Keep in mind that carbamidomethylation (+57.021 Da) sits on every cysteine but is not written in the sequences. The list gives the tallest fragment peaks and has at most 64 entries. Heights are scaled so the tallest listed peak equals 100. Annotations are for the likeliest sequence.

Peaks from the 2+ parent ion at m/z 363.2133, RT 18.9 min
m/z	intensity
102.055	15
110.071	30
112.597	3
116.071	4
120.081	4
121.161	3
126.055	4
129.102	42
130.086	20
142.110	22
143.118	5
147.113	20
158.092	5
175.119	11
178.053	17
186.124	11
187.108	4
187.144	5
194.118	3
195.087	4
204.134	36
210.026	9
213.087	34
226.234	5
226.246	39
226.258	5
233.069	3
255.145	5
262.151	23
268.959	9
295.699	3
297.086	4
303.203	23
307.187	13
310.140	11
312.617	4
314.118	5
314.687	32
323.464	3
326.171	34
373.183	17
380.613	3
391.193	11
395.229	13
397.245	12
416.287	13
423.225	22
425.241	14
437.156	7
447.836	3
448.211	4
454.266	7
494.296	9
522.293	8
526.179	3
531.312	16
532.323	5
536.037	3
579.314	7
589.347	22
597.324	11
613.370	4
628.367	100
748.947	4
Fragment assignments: 628.37 is y6, 129.10 is y1-H2O, 204.13 is y2, 326.17 is int PDI, 314.69 is y6^2, 303.20 is y3, 423.23 is b4, 147.11 is y1, 130.09 is y1-NH3, 531.31 is y5, 425.24 is int PDIV, 416.29 is y4, 395.23 is a4, 310.14 is b3, 186.12 is y2-H2O, 494.30 is a5, 522.29 is b5, 579.31 is b6, 187.11 is y2-NH3
ID: PPDIVGK, 99%
Modified residues: none
Chemical formula: C33H56N8O10
Calculated mass: 724.4119 Da
Error: +0.1 ppm
Intensity explained: 51%
Backbone bonds with an ion: 6 of 6
Protein match: Myelin protein P0 (MPZ, P25189)
Position in protein: 132-138
Organism: Homo sapiens
Specificity: one end was not made by the enzyme

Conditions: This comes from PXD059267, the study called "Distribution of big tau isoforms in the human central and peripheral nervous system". The sample was taken from Homo sapiens. The protein sample was treated with trypsin for digestion. Spectra were recorded on Orbitrap Exploris 480 using HCD fragmentation.